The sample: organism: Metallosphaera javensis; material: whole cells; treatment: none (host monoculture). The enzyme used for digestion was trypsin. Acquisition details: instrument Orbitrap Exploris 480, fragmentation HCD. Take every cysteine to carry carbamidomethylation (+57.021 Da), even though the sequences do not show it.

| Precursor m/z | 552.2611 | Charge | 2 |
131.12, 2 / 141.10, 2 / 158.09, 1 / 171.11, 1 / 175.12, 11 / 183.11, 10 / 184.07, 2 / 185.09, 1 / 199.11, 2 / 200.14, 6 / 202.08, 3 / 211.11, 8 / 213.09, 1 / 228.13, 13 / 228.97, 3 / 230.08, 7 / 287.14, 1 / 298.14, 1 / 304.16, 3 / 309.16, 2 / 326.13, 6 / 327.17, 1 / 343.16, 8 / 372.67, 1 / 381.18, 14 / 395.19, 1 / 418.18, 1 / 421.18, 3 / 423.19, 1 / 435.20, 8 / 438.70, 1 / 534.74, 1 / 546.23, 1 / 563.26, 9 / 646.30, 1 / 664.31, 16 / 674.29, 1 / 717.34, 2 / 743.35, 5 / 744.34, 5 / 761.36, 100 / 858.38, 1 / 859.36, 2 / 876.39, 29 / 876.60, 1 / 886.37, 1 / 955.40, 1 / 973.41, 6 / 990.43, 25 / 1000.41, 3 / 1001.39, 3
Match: INDPTQMER - 99%
PTMs: none | Molecular formula: C44H74N14O17S | Mass error: -0.1 ppm | Matched intensity: 88% | Backbone bonds with an ion: 8 of 8 | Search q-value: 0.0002 | Stretches of unproven order: none
Peak labels: 158.09 -> y1-NH3+, 171.11 -> int PT-CO, 175.12 -> y1+, 185.09 -> int DP-CO, 199.11 -> int PT, 200.14 -> a2+, 202.08 -> int ND-CO, 211.11 -> b2-NH3+, 213.09 -> int DP, 228.13 -> b2+, 230.08 -> int ND, 287.14 -> y2-NH3+, 304.16 -> y2+, 326.13 -> b3-NH3+, 343.16 -> b3+, 372.67 -> y6-NH3++, 381.18 -> y6++, 418.18 -> y3-NH3+, 423.19 -> b4-NH3+, 435.20 -> y3+, 438.70 -> y7++, 546.23 -> y4-NH3+, 563.26 -> y4+, 646.30 -> y5-H2O+, 664.31 -> y5+, 743.35 -> y6-H2O+, 744.34 -> y6-NH3+, 761.36 -> y6+, 858.38 -> y7-H2O+, 859.36 -> y7-NH3+, 876.39 -> y7+, 973.41 -> y8-NH3+, 990.43 -> y8+